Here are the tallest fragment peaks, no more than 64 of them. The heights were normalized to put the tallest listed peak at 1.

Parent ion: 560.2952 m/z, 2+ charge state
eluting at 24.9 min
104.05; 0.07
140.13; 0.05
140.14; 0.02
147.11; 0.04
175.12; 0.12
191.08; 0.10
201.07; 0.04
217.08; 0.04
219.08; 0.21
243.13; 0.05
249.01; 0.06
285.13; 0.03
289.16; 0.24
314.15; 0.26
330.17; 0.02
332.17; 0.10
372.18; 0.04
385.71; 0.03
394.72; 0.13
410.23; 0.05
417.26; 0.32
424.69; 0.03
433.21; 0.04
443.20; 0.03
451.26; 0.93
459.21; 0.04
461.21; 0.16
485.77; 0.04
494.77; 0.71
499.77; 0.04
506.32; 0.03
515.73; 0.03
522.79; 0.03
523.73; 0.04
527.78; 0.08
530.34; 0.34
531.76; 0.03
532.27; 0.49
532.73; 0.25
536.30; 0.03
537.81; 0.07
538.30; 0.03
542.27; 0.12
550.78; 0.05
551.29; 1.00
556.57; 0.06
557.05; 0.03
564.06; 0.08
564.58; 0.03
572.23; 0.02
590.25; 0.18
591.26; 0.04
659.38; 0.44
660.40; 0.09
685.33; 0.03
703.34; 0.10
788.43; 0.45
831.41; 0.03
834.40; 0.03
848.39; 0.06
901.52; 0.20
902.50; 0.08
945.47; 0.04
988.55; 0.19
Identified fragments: {"imm(M)": 104.05, "y1": 175.12, "a2": 191.08, "b2-H2O": 201.07, "b2": 219.08, "int. LE": 243.13, "y2": 289.16, "b3-H2O": 314.15, "int. SLE": 330.17, "b3": 332.17, "int. LEE": 372.18, "y6-H2O 2+": 385.71, "y6 2+": 394.72, "y3": 417.26, "a4": 433.21, "b4-H2O": 443.20, "y7 2+": 451.26, "int. SLEE": 459.21, "b4": 461.21, "y8-H2O 2+": 485.77, "y8 2+": 494.77, "y4": 530.34, "precursor-H2O 2+": 551.29, "b5": 590.25, "y5": 659.38, "b6-H2O": 685.33, "b6": 703.34, "y6": 788.43, "y7": 901.52, "b8": 945.47, "y8": 988.55}
Best hit: MSLEEIKNR [confident]
Mods: none; Chemical formula: C46H82N14O16S; Calculated mass: 1118.5754 Da; Intensity explained: 75%; Bond coverage: 8 of 8; Observed mass: 1118.576 Da; Residues the ladder does not order: none

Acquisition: Recorded for this sample: run type: standard. Spectra were acquired by HCD fragmentation. Material: synthetic peptides.